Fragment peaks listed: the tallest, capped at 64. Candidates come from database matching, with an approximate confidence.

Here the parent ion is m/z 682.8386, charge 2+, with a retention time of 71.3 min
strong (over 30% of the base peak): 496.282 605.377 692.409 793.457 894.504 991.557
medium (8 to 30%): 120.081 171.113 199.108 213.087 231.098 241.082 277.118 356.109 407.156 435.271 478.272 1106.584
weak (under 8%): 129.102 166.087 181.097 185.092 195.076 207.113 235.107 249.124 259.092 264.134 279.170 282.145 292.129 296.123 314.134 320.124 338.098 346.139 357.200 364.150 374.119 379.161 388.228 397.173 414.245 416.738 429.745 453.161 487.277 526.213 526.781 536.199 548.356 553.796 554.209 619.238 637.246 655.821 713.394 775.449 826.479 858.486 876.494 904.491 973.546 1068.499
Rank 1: EEDPTTSGIRLF, 99%
Mods: none
Calculated mass: 1363.6620 Da
Mass error: +0.5 ppm
Bond coverage: 10 of 11
Measured neutral mass: 1363.663 Da
Stretches of unproven order: none
Assignments:
* 120.081 = imm. F
* 166.087 = y1
* 171.113 = internal GI
* 181.097 = internal PT-H2O
* 185.092 = internal DP-CO
* 199.108 = internal PT
* 213.087 = internal DP
* 231.098 = a2
* 241.082 = b2-H2O
* 259.092 = b2
* 279.170 = y2
* 296.123 = internal DPT-H2O
* 314.134 = internal DPT
* 356.109 = b3-H2O
* 374.119 = b3
* 388.228 = y7-H2O^2
* 414.245 = internal SGIR
* 435.271 = y3
* 453.161 = b4-H2O
* 487.277 = y9-H2O^2
* 496.282 = y9^2
* 548.356 = y4
* 553.796 = y10^2
* 554.209 = b5-H2O
* 605.377 = y5
* 692.409 = y6
* 775.449 = y7-H2O
* 793.457 = y7
* 876.494 = y8-H2O
* 894.504 = y8
* 973.546 = y9-H2O
* 991.557 = y9
* 1068.499 = b10-H2O
* 1106.584 = y10

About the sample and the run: Sampled organism(s): Homo sapiens. Experimental condition: extract: HLA-I bound peptides (immunoprecipitation). These peptides were analyzed without prior protease digestion. Note that the data were acquired on Orbitrap Fusion Lumos with HCD fragmentation.